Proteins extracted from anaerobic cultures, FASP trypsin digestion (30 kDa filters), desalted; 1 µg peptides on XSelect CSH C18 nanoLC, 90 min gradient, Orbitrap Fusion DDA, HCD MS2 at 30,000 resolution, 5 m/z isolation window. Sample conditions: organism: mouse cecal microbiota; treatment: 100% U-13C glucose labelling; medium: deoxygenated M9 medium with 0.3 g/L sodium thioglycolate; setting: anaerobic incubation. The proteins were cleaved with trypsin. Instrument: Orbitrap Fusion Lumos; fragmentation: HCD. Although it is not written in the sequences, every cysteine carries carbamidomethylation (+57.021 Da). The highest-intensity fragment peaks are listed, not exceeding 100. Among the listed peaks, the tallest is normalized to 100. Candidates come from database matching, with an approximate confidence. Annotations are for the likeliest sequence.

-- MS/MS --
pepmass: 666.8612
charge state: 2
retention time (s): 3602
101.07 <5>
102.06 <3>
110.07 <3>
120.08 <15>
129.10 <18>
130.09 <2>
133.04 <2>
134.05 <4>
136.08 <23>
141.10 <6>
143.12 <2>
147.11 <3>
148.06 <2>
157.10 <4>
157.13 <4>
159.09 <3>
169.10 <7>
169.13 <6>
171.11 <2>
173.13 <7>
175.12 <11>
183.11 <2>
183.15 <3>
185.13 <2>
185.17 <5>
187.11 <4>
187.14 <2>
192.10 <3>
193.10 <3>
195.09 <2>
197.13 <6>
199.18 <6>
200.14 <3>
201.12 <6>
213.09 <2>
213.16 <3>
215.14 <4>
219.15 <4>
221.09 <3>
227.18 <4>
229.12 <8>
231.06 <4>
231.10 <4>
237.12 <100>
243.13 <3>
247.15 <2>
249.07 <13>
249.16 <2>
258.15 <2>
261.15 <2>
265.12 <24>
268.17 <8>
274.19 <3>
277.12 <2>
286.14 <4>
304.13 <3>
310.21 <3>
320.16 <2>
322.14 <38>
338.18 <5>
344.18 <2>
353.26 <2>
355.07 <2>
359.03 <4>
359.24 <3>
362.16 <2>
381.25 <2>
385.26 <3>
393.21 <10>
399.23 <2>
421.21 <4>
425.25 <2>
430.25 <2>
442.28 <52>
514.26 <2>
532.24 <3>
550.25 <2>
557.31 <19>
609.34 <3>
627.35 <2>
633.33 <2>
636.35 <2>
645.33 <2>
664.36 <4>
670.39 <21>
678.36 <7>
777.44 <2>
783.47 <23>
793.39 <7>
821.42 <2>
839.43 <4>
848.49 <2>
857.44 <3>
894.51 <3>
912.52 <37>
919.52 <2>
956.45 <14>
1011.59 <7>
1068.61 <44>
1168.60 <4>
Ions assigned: 175.12 y(1) +R, 385.26 y(3) +PL, 442.28 y(4) +G, 557.31 y(5) +D, 670.39 y(6) +L, 783.47 y(7) +L, 912.52 y(8) +E, 1011.59 y(9) +V, 1068.61 y(10) +G, 265.12 b(2) +TY, 322.14 b(3) +G, 421.21 b(4) +V, 550.25 b(5) +E, 425.25 y(4)-NH3, 894.51 y(8)-H2O, 304.13 b(3)-H2O, 532.24 b(5)-H2O, 645.33 b(6)-H2O, 237.12 a(2), 393.21 a(4), 129.10 internal GV-CO, 157.10 internal GV, 193.10 internal YG-CO, 199.18 internal LL-CO, 201.12 internal VE-CO, 215.14 internal EL-CO, 221.09 internal YG, 227.18 internal LL, 229.12 internal VE, 243.13 internal EL, 268.17 internal GPL, 286.14 internal GVE, 320.16 internal YGV, 399.23 internal GVEL, 102.06 immonium E, 136.08 immonium Y
Proposed sequence: TYGVELLDGPLR - 99%
Mods: none
Formula: C60H97N15O19
Calculated monoisotopic mass: 1331.7085 Da
Precursor mass error: -0.5 ppm
Explained intensity: 68%
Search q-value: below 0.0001
Observed mass: 1331.708 Da
Order taken from the database: T1-Y2, P10-L11